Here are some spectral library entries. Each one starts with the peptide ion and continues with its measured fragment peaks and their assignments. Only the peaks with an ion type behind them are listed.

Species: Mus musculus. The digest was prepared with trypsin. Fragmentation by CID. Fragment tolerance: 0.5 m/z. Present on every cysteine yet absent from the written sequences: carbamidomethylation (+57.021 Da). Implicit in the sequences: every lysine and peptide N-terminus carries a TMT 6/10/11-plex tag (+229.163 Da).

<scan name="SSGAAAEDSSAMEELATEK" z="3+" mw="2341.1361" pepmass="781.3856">
<Mz>1163.31 984.09 974.91 919.85 868.64 859.91 833.14 803.47 772.29 713.17 712.04 677.25 674.21 659.29 647.79 607.20 606.22 603.30 573.23 532.29 505.16 433.22 377.22 376.22</Mz>
<relInt>735 1741 10000 3240 4751 726 2930 696 1270 980 859 1665 724 1493 905 479 2612 1032 636 820 2128 768 929 5400</relInt>
<ion>"b11" "b18 2+" "b18-H2O 2+" "b17 2+" "b16 2+" "b16-H2O 2+" "b15 2+" "b7" "y5-H2O" "y11 2+" "b13 2+" "y4" "b6" "y4-H2O" "b12 2+" "y3 isotope" "y3" "b5" "b11-H2O 2+" "b4" "y2" "a3" "y1 isotope" "y1"</ion>
</scan>
Chance of being right: 99%

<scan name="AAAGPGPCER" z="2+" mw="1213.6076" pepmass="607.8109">
<Mz>1041.48 1040.54 914.40 843.38 772.35 715.28 655.14 654.28 598.74 561.33 501.31 500.30 443.26 415.17 372.25 344.27 301.21 287.18 273.27 175.17</Mz>
<relInt>661 5224 10000 6756 9797 3348 1798 6631 6535 1662 1010 9183 9398 995 4785 1221 6219 572 2285 842</relInt>
<ion>"b9 isotope" "b9" "y9" "y8" "y7" "y6" "b6 isotope" "b6" "prec-H2O 2+" "y4" "b4 isotope" "b4" "b3" "a3" "b2" "a2" "b1" "y2-NH3" "a1" "y1"</ion>
</scan>
Chance of being right: 99%